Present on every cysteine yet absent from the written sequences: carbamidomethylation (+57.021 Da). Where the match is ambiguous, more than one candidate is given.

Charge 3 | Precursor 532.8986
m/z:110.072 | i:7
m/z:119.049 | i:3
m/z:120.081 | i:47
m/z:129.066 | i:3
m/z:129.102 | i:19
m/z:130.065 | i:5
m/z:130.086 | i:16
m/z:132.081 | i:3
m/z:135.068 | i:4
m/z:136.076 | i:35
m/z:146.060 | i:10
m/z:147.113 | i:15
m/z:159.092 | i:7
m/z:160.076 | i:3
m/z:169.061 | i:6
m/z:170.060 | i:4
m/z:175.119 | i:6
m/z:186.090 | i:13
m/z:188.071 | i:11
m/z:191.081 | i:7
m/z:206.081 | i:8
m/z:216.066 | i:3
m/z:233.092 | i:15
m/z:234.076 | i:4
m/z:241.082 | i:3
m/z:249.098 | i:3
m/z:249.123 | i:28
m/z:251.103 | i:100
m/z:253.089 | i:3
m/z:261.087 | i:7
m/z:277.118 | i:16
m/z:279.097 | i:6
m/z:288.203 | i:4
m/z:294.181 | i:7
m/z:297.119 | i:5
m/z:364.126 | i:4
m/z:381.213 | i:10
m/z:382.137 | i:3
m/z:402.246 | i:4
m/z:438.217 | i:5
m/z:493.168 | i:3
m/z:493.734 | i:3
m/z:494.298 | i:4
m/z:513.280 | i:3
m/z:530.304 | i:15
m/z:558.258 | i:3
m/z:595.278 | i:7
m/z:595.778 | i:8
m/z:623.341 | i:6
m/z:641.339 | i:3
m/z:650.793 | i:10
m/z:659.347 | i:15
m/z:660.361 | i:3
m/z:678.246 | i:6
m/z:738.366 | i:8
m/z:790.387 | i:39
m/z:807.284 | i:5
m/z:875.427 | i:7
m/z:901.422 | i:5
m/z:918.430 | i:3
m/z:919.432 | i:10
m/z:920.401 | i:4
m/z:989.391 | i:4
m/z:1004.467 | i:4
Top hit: DYEGQEHDELSFK
Confidence: 0.99
Modified residues: none; Chemical formula: C69H97N17O27; Mass error: -0.0 ppm; Share of listed intensity explained: 54%; Order not fixed by the main ion series: D1-Y2, G4-Q5
Ion assignments: 110.07 -> H immonium, 120.08 -> F immonium, 129.10 -> y1-H2O, 130.09 -> y1-NH3, 136.08 -> Y immonium, 147.11 -> y1, 251.10 -> a2, 261.09 -> b2-H2O, 279.10 -> b2, 294.18 -> y2, 364.13 -> internal-EHD-H2O, 381.21 -> y3, 382.14 -> internal-EHD, 438.22 -> y7++, 493.73 -> y8-H2O++, 494.30 -> y4, 558.26 -> y9-NH3++, 595.28 -> y10++, 595.78 -> y10++ M+1, 623.34 -> y5, 650.79 -> y11-H2O++, 738.37 -> y6, 875.43 -> y7, 1004.47 -> y8
Probable co-eluting peptide: FEMEQNLR (2+, m/z 533.75): 175.12 -> y1, 277.12 -> b2, 288.20 -> y2, 402.25 -> y3, 530.30 -> y4, 659.35 -> y5, 790.39 -> y6, 919.43 -> y7

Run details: Source organism: Homo sapiens. Fragmentation type: HCD.